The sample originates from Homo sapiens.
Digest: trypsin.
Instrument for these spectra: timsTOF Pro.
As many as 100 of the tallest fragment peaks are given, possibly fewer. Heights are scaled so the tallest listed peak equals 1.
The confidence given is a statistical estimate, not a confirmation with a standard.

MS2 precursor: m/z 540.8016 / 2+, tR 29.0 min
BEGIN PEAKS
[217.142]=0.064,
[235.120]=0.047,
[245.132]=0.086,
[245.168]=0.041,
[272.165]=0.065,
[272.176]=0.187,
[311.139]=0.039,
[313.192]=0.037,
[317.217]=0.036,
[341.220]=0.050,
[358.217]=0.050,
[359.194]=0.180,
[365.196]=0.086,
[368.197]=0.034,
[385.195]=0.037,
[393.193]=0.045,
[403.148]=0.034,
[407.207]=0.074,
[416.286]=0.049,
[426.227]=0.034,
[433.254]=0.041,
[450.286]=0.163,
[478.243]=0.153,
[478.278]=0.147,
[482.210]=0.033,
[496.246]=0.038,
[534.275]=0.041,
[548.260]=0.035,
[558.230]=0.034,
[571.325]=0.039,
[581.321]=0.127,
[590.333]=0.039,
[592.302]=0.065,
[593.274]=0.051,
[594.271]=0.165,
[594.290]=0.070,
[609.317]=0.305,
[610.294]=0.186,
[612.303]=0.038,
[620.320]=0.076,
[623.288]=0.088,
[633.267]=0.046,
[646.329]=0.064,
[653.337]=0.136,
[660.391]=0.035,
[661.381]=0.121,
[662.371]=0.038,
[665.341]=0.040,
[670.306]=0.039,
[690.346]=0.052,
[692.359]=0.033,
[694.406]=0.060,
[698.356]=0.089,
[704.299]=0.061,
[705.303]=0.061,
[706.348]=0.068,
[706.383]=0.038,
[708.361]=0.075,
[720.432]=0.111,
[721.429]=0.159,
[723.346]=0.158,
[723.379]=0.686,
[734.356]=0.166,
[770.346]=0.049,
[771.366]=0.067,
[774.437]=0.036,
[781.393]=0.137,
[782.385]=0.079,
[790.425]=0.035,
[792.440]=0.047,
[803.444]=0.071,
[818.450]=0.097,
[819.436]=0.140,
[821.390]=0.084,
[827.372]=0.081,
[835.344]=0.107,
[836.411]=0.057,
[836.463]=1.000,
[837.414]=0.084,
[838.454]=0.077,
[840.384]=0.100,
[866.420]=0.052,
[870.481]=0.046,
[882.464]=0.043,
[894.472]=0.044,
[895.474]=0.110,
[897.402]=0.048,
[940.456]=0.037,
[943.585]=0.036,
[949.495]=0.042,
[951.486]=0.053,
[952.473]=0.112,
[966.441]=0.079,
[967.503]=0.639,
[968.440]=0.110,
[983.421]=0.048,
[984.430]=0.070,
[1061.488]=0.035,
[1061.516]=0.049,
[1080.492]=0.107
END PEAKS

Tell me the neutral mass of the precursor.
1079.589 Da, calculated as (m/z − 1.00728) × 2.

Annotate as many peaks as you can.
ion	m/z
y3 +PDK	359.19
y5 +NH	610.29
y6 +L	723.38
y7 +L	836.46
y8 +M	967.50
b2 +IM	245.13
b3 +L	358.22
y4-H2O	478.24
y5-NH3	593.27
y6-NH3	706.35
y7-H2O	818.45
y7-NH3	819.44
y8-H2O	949.50
LLN internal	341.22
LNH internal	365.20
LLNH internal	478.28

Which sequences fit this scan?
IMLLNHPDK, 99%

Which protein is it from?
Mitochondrial import inner membrane translocase subunit TIM14 (DNAJC19, Q96DA6), residues 85 to 93.